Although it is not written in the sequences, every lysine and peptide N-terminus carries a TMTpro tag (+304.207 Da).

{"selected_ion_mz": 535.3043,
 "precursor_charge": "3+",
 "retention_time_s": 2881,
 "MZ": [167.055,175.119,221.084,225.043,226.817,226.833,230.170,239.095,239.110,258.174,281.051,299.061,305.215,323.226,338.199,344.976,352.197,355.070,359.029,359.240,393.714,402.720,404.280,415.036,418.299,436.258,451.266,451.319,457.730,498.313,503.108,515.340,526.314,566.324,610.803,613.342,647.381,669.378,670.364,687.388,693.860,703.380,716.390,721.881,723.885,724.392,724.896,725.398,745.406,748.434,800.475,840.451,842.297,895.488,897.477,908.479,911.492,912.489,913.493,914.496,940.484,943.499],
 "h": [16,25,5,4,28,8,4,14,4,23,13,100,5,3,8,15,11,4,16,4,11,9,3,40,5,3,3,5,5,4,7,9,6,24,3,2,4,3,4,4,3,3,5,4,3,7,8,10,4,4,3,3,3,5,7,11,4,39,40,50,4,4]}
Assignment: GFGHTLGN(+0.98)ALRR, very high
Modifications: deamidation on N8
Formula: C64[13C]7H115N21[15N]2O19
Calculated monoisotopic mass: 1602.8915 Da
Error: -0.3 ppm
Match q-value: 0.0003
Neutral mass: 1602.891 Da
Ion assignments:
175.119 y1
515.340 y4
258.174 y4++
687.388 y6
800.475 y7
451.266 y8++
566.324 b3
703.380 b4
352.197 b4++
402.720 b5++
498.313 y4-NH3
613.342 y5-NH3
670.364 y6-NH3
393.714 b5-H2O++
305.215 tag ion

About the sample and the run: For digestion, trypsin was used. Mass spectrometer used: Orbitrap Fusion Lumos.